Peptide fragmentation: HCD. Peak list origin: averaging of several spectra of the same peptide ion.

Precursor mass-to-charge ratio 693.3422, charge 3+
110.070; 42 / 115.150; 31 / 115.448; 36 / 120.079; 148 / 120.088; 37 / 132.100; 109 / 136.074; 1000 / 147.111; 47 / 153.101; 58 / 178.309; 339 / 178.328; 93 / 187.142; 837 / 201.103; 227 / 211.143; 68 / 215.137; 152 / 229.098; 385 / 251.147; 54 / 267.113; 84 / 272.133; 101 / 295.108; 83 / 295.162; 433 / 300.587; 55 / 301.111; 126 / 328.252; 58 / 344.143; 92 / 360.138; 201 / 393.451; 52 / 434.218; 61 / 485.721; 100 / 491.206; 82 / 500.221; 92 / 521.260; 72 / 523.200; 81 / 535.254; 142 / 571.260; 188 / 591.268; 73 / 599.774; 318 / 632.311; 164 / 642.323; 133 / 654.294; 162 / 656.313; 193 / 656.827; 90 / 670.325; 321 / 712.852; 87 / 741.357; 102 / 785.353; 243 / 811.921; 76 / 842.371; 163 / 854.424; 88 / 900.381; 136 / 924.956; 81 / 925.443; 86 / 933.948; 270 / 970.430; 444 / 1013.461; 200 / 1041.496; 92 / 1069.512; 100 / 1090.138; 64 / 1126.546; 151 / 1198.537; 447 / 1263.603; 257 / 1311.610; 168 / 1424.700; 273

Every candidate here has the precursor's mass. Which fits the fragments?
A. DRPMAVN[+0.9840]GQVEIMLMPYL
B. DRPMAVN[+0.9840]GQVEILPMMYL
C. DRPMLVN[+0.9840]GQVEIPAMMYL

B, sequence DRPMAVN[+0.9840]GQVEILPMMYL. The b and y ion matches total 16 for A, 19 for B and 4 for C.

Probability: 0.99
Annotation: 132.100 [y1] | 136.074 [Imm-Y] | 201.103 [int PM-CO] | 211.143 [int LP] | 229.098 [int PM] | 267.113 [int MY-CO] | 272.133 [b2] | 295.108 [int MY] | 295.162 [y2] | 301.111 [int N[+0.9840]GQ] | 360.138 [int PMM] | 485.721 [b9++] | 500.221 [b4] | 523.200 [int PMMY] | 535.254 [b10++] | 571.260 [b5] | 591.268 [b11-NH3++] | 599.774 [b11++] | 642.323 [a6] | 654.294 [y5] | 656.313 [b12++] | 670.325 [b6] | 712.852 [b13++] | 785.353 [b7] | 842.371 [b8] | 970.430 [b9] | 1041.496 [a10] | 1069.512 [b10] | 1198.537 [b11] | 1311.610 [b12] | 1424.700 [b13]